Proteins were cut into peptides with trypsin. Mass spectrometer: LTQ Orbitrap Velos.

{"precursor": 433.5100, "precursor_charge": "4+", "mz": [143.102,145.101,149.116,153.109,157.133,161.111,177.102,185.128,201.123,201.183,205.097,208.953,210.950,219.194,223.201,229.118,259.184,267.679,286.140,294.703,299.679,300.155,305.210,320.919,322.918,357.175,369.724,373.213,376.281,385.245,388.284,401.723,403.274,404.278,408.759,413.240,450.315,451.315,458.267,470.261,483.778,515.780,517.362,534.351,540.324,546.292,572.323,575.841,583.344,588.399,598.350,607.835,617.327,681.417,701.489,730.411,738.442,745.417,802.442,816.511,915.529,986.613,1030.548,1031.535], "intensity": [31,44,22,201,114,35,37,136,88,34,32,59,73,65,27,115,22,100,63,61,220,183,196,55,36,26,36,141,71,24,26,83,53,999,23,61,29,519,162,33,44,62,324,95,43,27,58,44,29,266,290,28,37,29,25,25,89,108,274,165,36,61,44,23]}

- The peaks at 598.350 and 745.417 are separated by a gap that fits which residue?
  Observed difference: 147.067. Matching residue: phenylalanine (F). Residue mass: 147.068.

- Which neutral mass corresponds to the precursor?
  Result 1730.011 Da; calc: (m/z − 1.00728) × 4.

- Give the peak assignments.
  {"internal-IA-CO": 157.133, "internal-GF-CO": 177.102, "internal-IA": 185.128, "internal-LD-CO": 201.123, "internal-GF": 205.097, "internal-LD": 229.118, "y2-CH4SO 2+": 267.679, "internal-DLG": 286.140, "y2 2+": 299.679, "internal-ALD": 300.155, "tag ion": 305.210, "y4-CH4SO 2+": 369.724, "y3 2+": 373.213, "a1": 376.281, "y4 2+": 401.723, "b1": 404.278, "internal-IALD": 413.240, "y1": 451.315, "y5 2+": 458.267, "y6-CH4SO 2+": 483.778, "y6 2+": 515.780, "b2": 517.362, "y2-CH4SO": 534.351, "y7-CH4SO 2+": 540.324, "y7 2+": 572.323, "y8-CH4SO 2+": 575.841, "b3": 588.399, "y2": 598.350, "y8 2+": 607.835, "y3-CH4SO": 681.417, "b4": 701.489, "y4-CH4SO": 738.442, "y3": 745.417, "y4": 802.442, "b5": 816.511, "y5": 915.529, "b7": 986.613, "y6": 1030.548}

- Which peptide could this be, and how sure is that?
  [+304.2054]-VIALDLGFM[+15.9949]K[+304.2054] (0.99)

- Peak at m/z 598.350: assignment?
  The ion y2 gives the peak at m/z 598.350; it corresponds to the last 2 residues (MK), charge 1+.

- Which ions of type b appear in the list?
  b1, b2, b3, b4, b5 and b7.

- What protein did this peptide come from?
  Leucine-rich repeat-containing N-terminal plant-type domain-containing protein (PTTT1_LOCUS48583, A0A8J9T5U5), residues 161 to 170.